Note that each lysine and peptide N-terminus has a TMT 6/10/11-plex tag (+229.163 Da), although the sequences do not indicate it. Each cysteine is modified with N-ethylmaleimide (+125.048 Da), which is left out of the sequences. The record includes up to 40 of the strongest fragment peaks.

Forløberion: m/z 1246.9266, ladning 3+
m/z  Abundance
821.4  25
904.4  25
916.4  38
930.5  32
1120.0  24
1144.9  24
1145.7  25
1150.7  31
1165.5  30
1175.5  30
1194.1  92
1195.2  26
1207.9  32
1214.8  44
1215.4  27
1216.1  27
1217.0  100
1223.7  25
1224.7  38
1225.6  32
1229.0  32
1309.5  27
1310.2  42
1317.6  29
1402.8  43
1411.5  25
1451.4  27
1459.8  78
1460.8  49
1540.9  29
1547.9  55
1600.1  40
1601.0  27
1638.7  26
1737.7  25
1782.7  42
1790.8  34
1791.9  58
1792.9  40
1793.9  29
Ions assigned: 1317.6 is y8, 930.5 is y12++, 1215.4 is y17++, 1411.5 is y19++ +CY, 1459.8 is y20++ +P, 1638.7 is y22++ +CE, 821.4 is b4, 1309.5 is b7 +PCY, 1547.9 is b19++, 1782.7 is b23++
Rank 1: AYCEPCYINTLEQCSVCSKPIMER
Confidence in the match: 90%
Chemical formula: C157[13C]8H254N36[15N]2O50S5; Explained intensity: 25%; Bond coverage: 8 of 23; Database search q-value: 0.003; Taxon: Mus musculus; Measured neutral mass: 3737.758 Da; Order not shown by the fragments: A1-Y2, C3-E4, C6-Y7, I8-E12, Q13-V16, C17-K19, P20-E23

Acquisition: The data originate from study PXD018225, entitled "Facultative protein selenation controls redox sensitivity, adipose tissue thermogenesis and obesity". Taxon: Mus musculus. The digest was prepared with trypsin. Precursors were fragmented using CID; instrument: LTQ Orbitrap Velos. Low-resolution MS/MS; allow 0.5 m/z on fragment masses.